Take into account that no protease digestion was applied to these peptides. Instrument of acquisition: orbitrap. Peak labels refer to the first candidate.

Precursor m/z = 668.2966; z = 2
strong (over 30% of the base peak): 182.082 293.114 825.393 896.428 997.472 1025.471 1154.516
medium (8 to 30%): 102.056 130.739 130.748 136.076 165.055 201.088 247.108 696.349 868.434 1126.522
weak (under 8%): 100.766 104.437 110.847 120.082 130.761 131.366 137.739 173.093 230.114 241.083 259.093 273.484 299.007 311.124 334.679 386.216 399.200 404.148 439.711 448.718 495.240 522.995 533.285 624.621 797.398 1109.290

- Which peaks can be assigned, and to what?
  182.082 y1 +Y | 311.124 y2 +E | 230.114 b2 +TQ | 386.216 b3 +R | 533.285 b4 +F | 696.349 b5 +Y | 825.393 b6 +E | 896.428 b7 +A | 448.718 b7++ | 1025.471 b8 +E | 1154.516 b9 +E | 293.114 y2-H2O | 439.711 b7-H2O++ | 797.398 a6 | 868.434 a7 | 997.472 a8 | 1126.522 a9 | 173.093 internal EA-CO | 201.088 internal EA | 241.083 internal EE-H2O | 259.093 internal EE | 102.056 Imm-E | 120.082 Imm-F | 136.076 Imm-Y

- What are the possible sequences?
  TQRFYEAEEY
Match confidence: high
Other possibilities: none close

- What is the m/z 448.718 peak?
  Ion: b7++. m/z: 448.718. Corresponds to the first 7 residues (TQRFYEA), charge 2+.

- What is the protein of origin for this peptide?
  HLA class I histocompatibility antigen, alpha chain F (HLA-F, P30511), residues 164 to 173.